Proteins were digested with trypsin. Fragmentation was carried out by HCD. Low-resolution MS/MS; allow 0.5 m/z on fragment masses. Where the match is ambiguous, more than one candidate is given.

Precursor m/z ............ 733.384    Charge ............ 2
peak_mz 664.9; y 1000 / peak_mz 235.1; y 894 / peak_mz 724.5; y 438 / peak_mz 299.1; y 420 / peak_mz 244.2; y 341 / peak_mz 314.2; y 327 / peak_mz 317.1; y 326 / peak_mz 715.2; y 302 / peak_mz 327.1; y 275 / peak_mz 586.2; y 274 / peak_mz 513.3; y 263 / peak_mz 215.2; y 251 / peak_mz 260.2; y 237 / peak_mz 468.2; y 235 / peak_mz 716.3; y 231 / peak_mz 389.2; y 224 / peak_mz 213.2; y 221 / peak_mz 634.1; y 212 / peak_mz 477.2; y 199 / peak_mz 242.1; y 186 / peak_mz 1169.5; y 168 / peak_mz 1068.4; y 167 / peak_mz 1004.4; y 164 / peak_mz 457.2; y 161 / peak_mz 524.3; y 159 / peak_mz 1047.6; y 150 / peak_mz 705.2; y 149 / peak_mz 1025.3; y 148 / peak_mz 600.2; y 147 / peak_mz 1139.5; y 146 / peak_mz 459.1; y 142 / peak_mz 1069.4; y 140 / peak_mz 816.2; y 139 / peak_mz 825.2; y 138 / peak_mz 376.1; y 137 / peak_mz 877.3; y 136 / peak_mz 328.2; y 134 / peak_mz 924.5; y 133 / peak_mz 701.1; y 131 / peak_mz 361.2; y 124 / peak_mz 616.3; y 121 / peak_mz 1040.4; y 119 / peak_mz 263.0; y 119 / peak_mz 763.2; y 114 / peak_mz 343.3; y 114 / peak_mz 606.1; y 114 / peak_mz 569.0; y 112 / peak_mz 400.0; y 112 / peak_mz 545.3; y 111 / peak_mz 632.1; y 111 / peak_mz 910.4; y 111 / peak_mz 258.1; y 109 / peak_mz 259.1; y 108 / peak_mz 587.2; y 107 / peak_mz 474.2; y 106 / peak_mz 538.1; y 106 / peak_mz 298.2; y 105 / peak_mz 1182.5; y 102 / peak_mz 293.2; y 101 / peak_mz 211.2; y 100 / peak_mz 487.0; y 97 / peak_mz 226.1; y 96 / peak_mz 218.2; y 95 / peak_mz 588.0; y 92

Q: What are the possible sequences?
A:
- HPPSHFYSPVGLK | near certain, 99%

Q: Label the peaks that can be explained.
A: y2 (260.2); y3 (317.1); y5 (513.3); y6 (600.2); y8 (910.4); y9 (1047.6); y9^2 (524.3); y11^2 (616.3); y12^2 (664.9); b2 (235.1); y2-H2O (242.1); y3-H2O (299.1); b3-H2O (314.2); b5-H2O (538.1); precursor-H2O^2 (724.5)